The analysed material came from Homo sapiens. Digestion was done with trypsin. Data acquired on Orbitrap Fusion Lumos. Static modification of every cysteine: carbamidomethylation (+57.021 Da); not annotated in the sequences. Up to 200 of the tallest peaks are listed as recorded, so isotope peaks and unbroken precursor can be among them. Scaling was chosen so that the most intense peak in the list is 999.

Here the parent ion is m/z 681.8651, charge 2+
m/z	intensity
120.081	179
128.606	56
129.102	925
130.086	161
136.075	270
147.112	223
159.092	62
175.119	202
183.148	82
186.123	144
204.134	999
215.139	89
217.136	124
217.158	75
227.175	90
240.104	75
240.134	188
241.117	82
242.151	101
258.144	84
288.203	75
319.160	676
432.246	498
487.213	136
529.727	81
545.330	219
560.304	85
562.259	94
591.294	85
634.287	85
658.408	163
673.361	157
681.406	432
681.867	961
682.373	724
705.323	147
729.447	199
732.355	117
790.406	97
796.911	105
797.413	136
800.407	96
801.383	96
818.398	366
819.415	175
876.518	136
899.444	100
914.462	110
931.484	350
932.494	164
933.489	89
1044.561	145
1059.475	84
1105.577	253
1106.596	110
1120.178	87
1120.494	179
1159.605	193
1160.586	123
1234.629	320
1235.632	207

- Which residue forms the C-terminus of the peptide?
  Lysine, K.

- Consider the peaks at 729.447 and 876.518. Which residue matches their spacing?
  Subtraction gives 147.071, which matches the residue mass of phenylalanine (F) (147.068).

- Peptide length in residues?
  The peptide has 12 residues.

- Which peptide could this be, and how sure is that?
  KENDFALIIDGK
Match probability: 0.99

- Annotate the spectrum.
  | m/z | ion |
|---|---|
| 147.112 | y1 |
| 204.134 | y2 |
| 319.160 | y3 |
| 432.246 | y4 |
| 545.330 | y5 |
| 658.408 | y6 |
| 729.447 | y7 |
| 876.518 | y8 |
| 1105.577 | y10 |
| 1234.629 | y11 |
| 258.144 | b2 |
| 487.213 | b4 |
| 634.287 | b5 |
| 705.323 | b6 |
| 818.398 | b7 |
| 931.484 | b8 |
| 1044.561 | b9 |
| 1159.605 | b10 |
| 129.102 | y1-H2O |
| 130.086 | y1-NH3 |
| 186.123 | y2-H2O |
| 240.134 | b2-H2O |
| 241.117 | b2-NH3 |
| 800.407 | b7-H2O |
| 801.383 | b7-NH3 |
| 914.462 | b8-NH3 |
| 790.406 | a7 |
| 673.361 | parent-NH3^2+ |
| 681.867 | parent^2+ |
| 227.175 | int(LI) |
| 120.081 | F immonium |
| 682.373 | parent^2+ isotope |
| 932.494 | b8 isotope |
| 933.489 | b8 2nd isotope |
| 1235.632 | y11 isotope |